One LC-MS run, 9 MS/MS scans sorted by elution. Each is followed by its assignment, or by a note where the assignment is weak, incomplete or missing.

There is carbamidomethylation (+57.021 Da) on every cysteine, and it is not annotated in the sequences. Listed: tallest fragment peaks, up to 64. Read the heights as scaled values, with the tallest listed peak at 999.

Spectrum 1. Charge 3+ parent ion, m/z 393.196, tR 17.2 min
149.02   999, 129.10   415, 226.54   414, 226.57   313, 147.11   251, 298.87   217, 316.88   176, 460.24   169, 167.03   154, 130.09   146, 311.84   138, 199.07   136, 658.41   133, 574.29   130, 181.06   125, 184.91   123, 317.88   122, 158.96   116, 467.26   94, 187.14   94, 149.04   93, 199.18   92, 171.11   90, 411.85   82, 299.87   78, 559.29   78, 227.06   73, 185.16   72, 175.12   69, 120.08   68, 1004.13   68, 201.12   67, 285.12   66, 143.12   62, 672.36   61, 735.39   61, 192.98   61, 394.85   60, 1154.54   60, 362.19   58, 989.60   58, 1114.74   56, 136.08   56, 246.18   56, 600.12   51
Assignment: not identified

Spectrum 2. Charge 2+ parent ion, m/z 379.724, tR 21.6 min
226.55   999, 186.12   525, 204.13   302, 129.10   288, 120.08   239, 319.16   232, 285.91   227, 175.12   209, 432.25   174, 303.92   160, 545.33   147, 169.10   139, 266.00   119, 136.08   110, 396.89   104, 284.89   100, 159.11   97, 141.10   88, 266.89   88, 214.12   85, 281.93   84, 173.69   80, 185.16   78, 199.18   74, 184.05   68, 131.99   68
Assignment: NVIIDGK - good, 85% / other - speculative, 15%
Explained intensity: 36%
Explained peaks: 186.12 a2; 204.13 y2; 129.10 y1-H2O; 319.16 y3; 432.25 y4; 545.33 y5; 214.12 b2

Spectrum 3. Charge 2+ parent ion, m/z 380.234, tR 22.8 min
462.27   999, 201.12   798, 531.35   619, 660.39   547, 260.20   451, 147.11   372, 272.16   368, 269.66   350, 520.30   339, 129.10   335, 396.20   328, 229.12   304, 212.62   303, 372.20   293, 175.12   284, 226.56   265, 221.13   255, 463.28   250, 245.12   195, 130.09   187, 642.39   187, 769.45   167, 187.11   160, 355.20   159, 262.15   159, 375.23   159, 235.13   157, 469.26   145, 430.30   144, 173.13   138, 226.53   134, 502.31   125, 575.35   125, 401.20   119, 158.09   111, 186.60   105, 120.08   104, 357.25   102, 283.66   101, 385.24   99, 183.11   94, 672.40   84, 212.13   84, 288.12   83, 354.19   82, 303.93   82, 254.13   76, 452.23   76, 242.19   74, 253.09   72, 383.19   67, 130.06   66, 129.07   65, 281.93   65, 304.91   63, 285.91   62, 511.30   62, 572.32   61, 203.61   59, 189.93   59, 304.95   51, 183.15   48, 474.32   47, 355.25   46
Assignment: VETGIIK - good, 85% / other - speculative, 15%
Explained intensity: 38%
Explained peaks: 201.12 a2; 531.35 y5; 660.39 y6; 260.20 y2; 147.11 y1; 272.16 internal TGI; 129.10 y1-H2O; 229.12 b2; 130.09 y1-NH3; 642.39 y6-H2O; 430.30 y4; 401.20 internal ETGI; 288.12 internal ETG; 242.19 y2-H2O
Probably mixed in: TNRPPISLSR, 3+, precursor 380.89. Ions: 175.12 y1; 262.15 y2; 372.20 b3; 375.23 y3; 462.27 y4; 469.26 b4; 575.35 y5; 672.40 y6; 769.45 y7

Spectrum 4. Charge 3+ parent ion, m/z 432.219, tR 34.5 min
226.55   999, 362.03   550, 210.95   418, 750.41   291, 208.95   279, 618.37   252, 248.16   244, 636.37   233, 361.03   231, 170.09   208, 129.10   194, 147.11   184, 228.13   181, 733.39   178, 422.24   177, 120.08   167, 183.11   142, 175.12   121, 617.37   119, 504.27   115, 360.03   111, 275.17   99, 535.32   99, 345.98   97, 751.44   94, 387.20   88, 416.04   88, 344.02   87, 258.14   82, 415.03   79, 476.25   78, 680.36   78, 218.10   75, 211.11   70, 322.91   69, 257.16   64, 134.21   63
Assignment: EKGHAARHCTK - tentative, 60% / other - tentative, 40%
Explained peaks: 750.41 b7; 248.16 y2; 129.10 y1-H2O; 147.11 y1; 258.14 b2

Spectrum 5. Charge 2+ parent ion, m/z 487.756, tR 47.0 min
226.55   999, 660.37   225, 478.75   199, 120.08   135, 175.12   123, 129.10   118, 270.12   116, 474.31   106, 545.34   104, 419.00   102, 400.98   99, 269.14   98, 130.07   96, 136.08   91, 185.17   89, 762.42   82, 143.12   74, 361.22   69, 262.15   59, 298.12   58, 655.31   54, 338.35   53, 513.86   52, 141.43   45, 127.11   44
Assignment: QWDGLISR - good, 85% / other - speculative, 15%
Explained intensity: 23%
Explained peaks: 660.37 y6; 478.75 precursor-H2O^2; 175.12 y1; 545.34 y5; 262.15 y2; 298.12 b2-NH3

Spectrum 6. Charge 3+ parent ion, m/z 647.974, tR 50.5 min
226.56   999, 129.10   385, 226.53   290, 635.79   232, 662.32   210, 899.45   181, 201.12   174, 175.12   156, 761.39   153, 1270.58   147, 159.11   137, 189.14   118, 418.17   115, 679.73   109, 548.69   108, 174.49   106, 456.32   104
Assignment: EKDIWGEDAHVFNPER - good, 90%
Explained intensity: 24%
Explained peaks: 635.79 y11^2; 662.32 y5; 175.12 y1; 761.39 y6; 1270.58 y11

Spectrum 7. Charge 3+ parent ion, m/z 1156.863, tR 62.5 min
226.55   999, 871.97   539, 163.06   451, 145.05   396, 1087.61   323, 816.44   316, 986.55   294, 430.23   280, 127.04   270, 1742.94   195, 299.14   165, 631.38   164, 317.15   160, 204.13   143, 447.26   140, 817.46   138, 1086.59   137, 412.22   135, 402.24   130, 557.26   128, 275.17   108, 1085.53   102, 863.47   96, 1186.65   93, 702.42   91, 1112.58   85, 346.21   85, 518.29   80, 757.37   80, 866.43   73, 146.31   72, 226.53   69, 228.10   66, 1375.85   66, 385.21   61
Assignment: unassigned

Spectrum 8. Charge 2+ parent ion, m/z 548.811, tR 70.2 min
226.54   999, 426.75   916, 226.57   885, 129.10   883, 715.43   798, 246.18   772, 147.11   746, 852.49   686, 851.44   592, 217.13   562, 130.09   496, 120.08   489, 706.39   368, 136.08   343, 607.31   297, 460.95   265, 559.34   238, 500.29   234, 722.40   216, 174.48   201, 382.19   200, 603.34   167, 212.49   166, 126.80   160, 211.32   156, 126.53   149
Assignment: no reliable match

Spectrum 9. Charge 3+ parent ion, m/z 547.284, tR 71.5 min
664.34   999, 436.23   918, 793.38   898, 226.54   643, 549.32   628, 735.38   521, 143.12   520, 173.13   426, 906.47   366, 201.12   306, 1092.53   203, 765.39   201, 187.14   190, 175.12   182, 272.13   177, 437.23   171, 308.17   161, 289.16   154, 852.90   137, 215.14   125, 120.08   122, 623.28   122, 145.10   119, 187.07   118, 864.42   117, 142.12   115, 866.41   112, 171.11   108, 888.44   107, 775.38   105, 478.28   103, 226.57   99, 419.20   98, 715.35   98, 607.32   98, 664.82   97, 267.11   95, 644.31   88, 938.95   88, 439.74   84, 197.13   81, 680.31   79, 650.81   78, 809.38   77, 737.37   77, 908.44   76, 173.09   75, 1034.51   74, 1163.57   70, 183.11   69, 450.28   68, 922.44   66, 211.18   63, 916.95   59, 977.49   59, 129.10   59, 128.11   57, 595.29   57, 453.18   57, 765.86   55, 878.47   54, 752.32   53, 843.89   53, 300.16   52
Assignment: not identified
Part of the spectrum fits: GLGLHEGEIADIFNR, 3+, precursor 547.62. Ions: 171.11 b2; 175.12 y1; 289.16 y2; 436.23 y3; 478.28 b5; 549.32 y4; 607.32 b6; 664.34 b7; 735.38 y6; 793.38 b8; 906.47 b9; 1092.53 b11; 1163.57 y10

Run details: The sample was prepared from Fomitopsis pinicola. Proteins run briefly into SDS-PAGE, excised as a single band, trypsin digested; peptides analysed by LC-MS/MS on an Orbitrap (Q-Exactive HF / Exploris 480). The digest was prepared with trypsin. Instrument: Orbitrap Exploris 480.